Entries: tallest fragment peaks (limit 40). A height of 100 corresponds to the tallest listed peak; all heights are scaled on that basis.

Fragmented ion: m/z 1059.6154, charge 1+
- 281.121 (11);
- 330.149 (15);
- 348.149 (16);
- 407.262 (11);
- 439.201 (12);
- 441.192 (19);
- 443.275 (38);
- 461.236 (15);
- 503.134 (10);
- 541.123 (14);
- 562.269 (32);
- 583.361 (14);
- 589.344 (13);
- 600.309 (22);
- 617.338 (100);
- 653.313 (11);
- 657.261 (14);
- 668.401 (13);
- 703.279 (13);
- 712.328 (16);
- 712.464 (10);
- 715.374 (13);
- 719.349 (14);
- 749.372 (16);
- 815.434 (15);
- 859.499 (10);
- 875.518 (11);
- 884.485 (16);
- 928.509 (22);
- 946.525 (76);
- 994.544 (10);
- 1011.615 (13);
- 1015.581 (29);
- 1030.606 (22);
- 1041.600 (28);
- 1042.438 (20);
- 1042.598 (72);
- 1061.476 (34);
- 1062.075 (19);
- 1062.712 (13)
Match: SPYLRPLTL, 0.95
Elemental formula: C50H82N12O13
Error: -4.1 ppm
Cleavages seen: 5 of 8
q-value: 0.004
Protein match: Uridine diphosphate glucose pyrophosphatase NUDT14 (NUDT14, O95848)
Location: 15-23
Organism: Homo sapiens
Interpreted peaks:
443.275	y4
712.464	y6
875.518	y7
348.149	b3
461.236	b4
617.338	b5
928.509	b8
600.309	b5-17
589.344	a5
1041.600	parent-18
1042.598	parent-17

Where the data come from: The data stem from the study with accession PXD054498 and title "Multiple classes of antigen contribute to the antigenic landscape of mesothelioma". The sample was obtained from Homo sapiens. Conditions of this sample: material: pleural effusion cells; clinical group: epithelioid malignant pleural mesothelioma; extract: HLA class I peptides (W6/32 immunoprecipitation). Data were acquired on peptides that had not been treated with a protease. Analysis was carried out on Bruker Daltonics timsTOF series.